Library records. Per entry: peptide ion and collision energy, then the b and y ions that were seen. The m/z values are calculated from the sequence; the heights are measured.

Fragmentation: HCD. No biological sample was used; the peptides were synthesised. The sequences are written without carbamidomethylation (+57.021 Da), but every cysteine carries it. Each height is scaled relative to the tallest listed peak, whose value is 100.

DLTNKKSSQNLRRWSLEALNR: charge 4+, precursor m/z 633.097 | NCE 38
175.119 100 y1
229.118 32 b2
330.166 7 b3
402.246 7 y3
471.941 5 y11^3+
473.283 18 y4
572.815 6 y9^2+
602.326 16 y5
610.662 37 y15^3+
615.328 6 b11^2+
643.354 5 b16^3+
653.361 84 y16^3+
686.368 7 b17^3+
696.059 49 y17^3+
715.410 10 y6
734.073 44 y18^3+
767.756 57 y19^3+
771.429 7 b13^2+
907.985 10 b15^2+
915.490 7 y15^2+
988.521 8 y8

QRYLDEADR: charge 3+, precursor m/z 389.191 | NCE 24
175.119 40 y1
181.095 5 y3^2+
224.619 8 b3^2+
281.161 2 b4^2+
285.167 15 b2
290.146 50 y2
303.130 4 y5^2+
338.674 8 b5^2+
359.672 1 y6^2+
361.183 100 y3
448.230 46 b3
490.226 79 y4
519.254 13 y8^2+
561.314 19 b4
605.253 75 y5
676.341 31 b5
718.337 2 y6
805.384 6 b6
881.400 3 y7

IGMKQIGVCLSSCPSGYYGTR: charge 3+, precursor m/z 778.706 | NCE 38
138.587 1 y2^2+
171.113 5 b2
175.119 15 y1
276.167 2 y2
302.153 3 b3
333.188 11 y3
364.710 2 b7^2+
414.244 1 b8^2+
430.248 3 b4
450.714 8 y8^2+
494.259 2 b9^2+
496.251 12 y4
530.729 2 y9^2+
558.307 16 b5
659.315 6 y5
671.391 11 b6
716.336 19 y6
728.412 12 b7
803.368 29 y7
827.481 19 b8
900.421 100 y8
987.511 7 b9
1060.452 15 y9
1100.595 1 b10
1147.484 16 y10
1234.516 17 y11
1347.600 4 y12
1507.630 1 y13

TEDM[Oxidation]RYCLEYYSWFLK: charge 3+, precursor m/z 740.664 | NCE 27
147.113 23 y1
231.098 56 b2
260.197 18 y2
325.134 2 b5^2+
346.124 10 b3
406.666 3 b6^2+
407.265 20 y3
422.224 6 y6^2+
486.681 35 b7^2+
493.160 2 b4
503.755 4 y7^2+
543.223 19 b8^2+
593.345 15 y4
607.744 31 b9^2+
649.261 7 b5
680.377 63 y5
689.276 9 b10^2+
704.834 3 y10^2+
812.324 12 b6
814.324 3 b12^2+
843.440 80 y6
864.416 6 y12^2+
937.934 32 y13^2+
972.355 26 b7
995.447 100 y14^2+
1006.503 97 y7
1059.969 12 y15^2+
1085.439 17 b8
1135.546 52 y8
1214.482 29 b9
1248.630 13 y9
1377.545 9 b10
1408.661 3 y10

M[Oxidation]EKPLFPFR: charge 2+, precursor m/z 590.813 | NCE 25
175.119 5 y1
277.085 23 b2
322.187 1 y2
388.726 7 y6^2+
405.180 18 b3
419.240 15 y3
452.774 20 y7^2+
502.233 1 b4
517.295 1 y8^2+
566.309 6 y4
615.317 3 b5
679.393 3 y5
762.385 9 b6
776.445 100 y6
904.540 8 y7
1006.507 2 b8
1033.583 1 y8

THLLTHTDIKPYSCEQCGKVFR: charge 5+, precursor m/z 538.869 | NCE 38
175.119 26 y1
239.114 100 b2
275.179 1 y4^2+
303.690 3 y5^2+
322.187 35 y2
352.198 42 b3
383.705 7 y6^2+
395.183 1 y9^3+
402.722 2 b7^2+
421.256 55 y3
447.734 3 y7^2+
460.235 14 b8^2+
465.282 15 b4
510.899 7 y12^3+
512.256 6 y8^2+
516.777 3 b9^2+
549.351 12 y4
553.597 2 y13^3+
556.612 1 b14^3+
566.330 9 b5
592.271 13 y9^2+
599.626 2 b15^3+
606.372 37 y5
635.787 27 y10^2+
709.003 1 y17^3+
717.319 13 y11^2+
765.845 26 y12^2+
766.403 30 y6
829.893 2 y13^2+
894.461 13 y7
919.463 4 b8
994.472 1 y16^2+
1023.504 10 y8
1032.547 2 b9
1183.535 4 y9
1270.567 10 y10
1433.630 3 y11
1530.683 3 y12

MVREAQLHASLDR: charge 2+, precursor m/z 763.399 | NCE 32
175.119 100 y1
387.217 10 b3
483.253 19 b8^2+
490.262 11 y4
518.771 13 b9^2+
561.299 15 y5
562.287 16 b10^2+
648.344 14 y11^2+
676.343 18 b12^2+
698.358 24 y6
715.356 13 b6
828.440 13 b7
939.501 18 y8
965.499 19 b8
1010.538 31 y9
1139.580 16 y10
1351.679 75 b12

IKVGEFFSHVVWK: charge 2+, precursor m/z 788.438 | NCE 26
147.113 53 y1
242.186 82 b2
333.192 84 y2
341.255 46 b3
432.261 16 y3
527.319 17 b5
531.329 16 y4
622.345 19 b11^2+
667.848 100 y11^2+
715.385 58 b12^2+
731.896 72 y12^2+
755.420 52 y6
1049.557 21 y8
1235.621 99 y10
1243.683 76 b11
1334.689 95 y11

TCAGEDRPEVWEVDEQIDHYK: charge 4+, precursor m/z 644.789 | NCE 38
147.113 56 y1
262.086 82 b2
310.176 52 y2
333.123 14 b3
338.177 9 y5^2+
447.235 100 y3
508.709 16 b9^2+
562.262 79 y4
573.775 11 y9^2+
675.346 47 y5
715.804 22 b12^2+
756.327 22 b19^3+
803.405 25 y6
845.391 11 y13^2+
932.447 30 y7
1016.410 17 b9
1029.482 17 y16^2+
1047.474 59 y8
1115.479 33 b10
1146.543 25 y9
1275.585 18 y10
1301.558 11 b11

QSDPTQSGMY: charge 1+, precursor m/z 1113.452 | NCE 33
216.098 40 b2
331.125 38 b3
529.225 52 b5
585.234 29 y5
657.284 23 b6
783.334 100 y7
801.337 18 b8

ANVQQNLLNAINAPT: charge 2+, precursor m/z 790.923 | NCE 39
120.066 2 y1
186.087 27 b2
217.118 100 y2
285.156 8 b3
288.155 6 y3
413.214 5 b4
541.273 3 b5
655.316 3 b6
768.400 5 b7
881.484 2 b8
1066.564 2 b10
1179.648 1 b11

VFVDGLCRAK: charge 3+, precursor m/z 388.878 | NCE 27
147.113 16 y1
218.150 3 y2
247.144 36 b2
267.644 1 y4^2+
324.187 4 y5^2+
352.697 54 y6^2+
374.251 6 y3
410.211 74 y7^2+
459.745 86 y8^2+
533.279 61 y9^2+
534.282 47 y4
647.366 8 y5
704.387 55 y6
819.414 100 y7
918.483 5 y8

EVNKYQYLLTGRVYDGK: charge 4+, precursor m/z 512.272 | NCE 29
147.113 13 y1
204.134 33 y2
229.118 4 b2
319.161 7 y3
336.854 2 y9^3+
374.549 1 y10^3+
381.693 6 b6^2+
397.711 7 y7^2+
428.903 1 y11^3+
448.235 46 y8^2+
463.224 1 b7^2+
471.256 1 b4
482.225 2 y4
489.265 1 b12^3+
504.777 100 y9^2+
525.944 2 y13^3+
561.319 48 y10^2+
568.642 8 y14^3+
581.293 2 y5
606.656 25 y15^3+
639.679 2 y16^3+
642.851 31 y11^2+
655.343 1 b11^2+
706.880 5 y12^2+
762.378 16 b6
788.412 6 y13^2+
794.416 4 y7
895.463 8 y8
925.441 2 b7
1008.547 4 y9